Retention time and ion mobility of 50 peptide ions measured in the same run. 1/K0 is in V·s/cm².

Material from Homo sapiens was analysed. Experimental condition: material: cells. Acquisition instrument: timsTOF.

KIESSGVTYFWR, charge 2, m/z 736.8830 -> 1/K0 1.018, RT 44.9 min
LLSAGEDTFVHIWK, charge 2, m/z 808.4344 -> 1/K0 1.156, RT 60.5 min
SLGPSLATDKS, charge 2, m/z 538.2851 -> 1/K0 0.852, RT 23.2 min
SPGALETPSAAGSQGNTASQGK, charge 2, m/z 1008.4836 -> 1/K0 1.172, RT 17.2 min
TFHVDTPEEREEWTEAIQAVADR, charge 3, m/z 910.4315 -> 1/K0 1.027, RT 63.0 min
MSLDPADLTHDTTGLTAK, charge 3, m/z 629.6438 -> 1/K0 0.911, RT 53.3 min
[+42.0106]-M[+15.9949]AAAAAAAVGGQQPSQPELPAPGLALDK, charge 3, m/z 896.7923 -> 1/K0 1.028, RT 70.0 min
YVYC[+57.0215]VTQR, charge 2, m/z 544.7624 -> 1/K0 0.890, RT 25.4 min
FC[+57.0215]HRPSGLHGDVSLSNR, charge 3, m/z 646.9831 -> 1/K0 0.875, RT 13.4 min
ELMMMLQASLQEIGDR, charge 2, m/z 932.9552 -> 1/K0 1.149, RT 83.6 min
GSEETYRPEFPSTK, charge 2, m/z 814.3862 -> 1/K0 1.062, RT 25.2 min
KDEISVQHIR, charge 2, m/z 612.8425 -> 1/K0 0.932, RT 11.3 min
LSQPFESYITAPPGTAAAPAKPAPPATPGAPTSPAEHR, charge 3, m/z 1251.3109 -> 1/K0 1.174, RT 51.4 min
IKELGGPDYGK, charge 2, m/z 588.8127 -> 1/K0 0.917, RT 14.1 min
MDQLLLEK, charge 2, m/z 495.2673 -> 1/K0 0.852, RT 36.8 min
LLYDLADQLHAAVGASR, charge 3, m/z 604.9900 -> 1/K0 0.868, RT 64.1 min
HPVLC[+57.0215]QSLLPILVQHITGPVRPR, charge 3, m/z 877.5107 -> 1/K0 1.119, RT 71.6 min
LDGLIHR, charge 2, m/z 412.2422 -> 1/K0 0.786, RT 16.6 min
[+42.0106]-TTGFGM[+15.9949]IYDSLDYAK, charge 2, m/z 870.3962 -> 1/K0 1.111, RT 56.0 min
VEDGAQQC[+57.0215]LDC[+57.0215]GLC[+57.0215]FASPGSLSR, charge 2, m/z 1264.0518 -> 1/K0 1.287, RT 57.7 min
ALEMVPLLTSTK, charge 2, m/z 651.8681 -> 1/K0 0.960, RT 65.0 min
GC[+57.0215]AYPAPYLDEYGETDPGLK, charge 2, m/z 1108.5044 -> 1/K0 1.229, RT 55.1 min
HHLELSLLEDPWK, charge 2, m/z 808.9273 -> 1/K0 1.092, RT 59.1 min
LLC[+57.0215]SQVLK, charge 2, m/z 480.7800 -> 1/K0 0.840, RT 29.5 min
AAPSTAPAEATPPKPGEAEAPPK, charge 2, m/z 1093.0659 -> 1/K0 1.274, RT 19.2 min
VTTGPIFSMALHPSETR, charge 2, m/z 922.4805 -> 1/K0 1.219, RT 54.1 min
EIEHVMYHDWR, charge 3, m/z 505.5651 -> 1/K0 0.818, RT 26.3 min
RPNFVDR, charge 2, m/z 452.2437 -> 1/K0 0.810, RT 9.2 min
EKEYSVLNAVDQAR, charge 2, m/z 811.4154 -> 1/K0 1.054, RT 35.8 min
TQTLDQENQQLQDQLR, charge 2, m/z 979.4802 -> 1/K0 1.146, RT 34.4 min
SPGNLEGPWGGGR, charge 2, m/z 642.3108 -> 1/K0 0.930, RT 34.9 min
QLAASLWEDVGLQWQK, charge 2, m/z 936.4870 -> 1/K0 1.148, RT 79.7 min
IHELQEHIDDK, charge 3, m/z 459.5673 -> 1/K0 0.778, RT 10.7 min
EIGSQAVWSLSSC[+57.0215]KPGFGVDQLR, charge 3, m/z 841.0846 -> 1/K0 0.967, RT 63.5 min
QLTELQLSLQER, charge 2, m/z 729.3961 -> 1/K0 1.032, RT 50.5 min
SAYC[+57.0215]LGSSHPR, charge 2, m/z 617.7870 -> 1/K0 0.949, RT 10.0 min
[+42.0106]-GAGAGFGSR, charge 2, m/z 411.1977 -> 1/K0 0.759, RT 10.3 min
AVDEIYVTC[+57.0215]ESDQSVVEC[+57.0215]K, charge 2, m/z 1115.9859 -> 1/K0 1.252, RT 41.6 min
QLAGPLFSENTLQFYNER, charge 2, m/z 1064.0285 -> 1/K0 1.223, RT 72.6 min
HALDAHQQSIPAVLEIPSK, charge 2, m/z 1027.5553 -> 1/K0 1.213, RT 45.7 min
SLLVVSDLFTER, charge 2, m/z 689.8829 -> 1/K0 1.002, RT 78.4 min
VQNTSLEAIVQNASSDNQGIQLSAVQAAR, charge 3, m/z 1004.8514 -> 1/K0 1.079, RT 69.1 min
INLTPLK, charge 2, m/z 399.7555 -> 1/K0 0.765, RT 35.5 min
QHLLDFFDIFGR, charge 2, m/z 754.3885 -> 1/K0 1.030, RT 85.6 min
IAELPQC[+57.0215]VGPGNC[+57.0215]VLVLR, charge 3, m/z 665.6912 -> 1/K0 0.896, RT 41.3 min
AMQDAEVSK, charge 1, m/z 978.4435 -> 1/K0 1.142, RT 7.9 min
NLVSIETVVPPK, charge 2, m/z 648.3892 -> 1/K0 0.996, RT 84.9 min
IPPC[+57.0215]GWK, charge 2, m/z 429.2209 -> 1/K0 0.764, RT 23.1 min
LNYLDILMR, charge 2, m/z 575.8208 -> 1/K0 0.906, RT 77.8 min
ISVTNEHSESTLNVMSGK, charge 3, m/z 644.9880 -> 1/K0 0.854, RT 30.1 min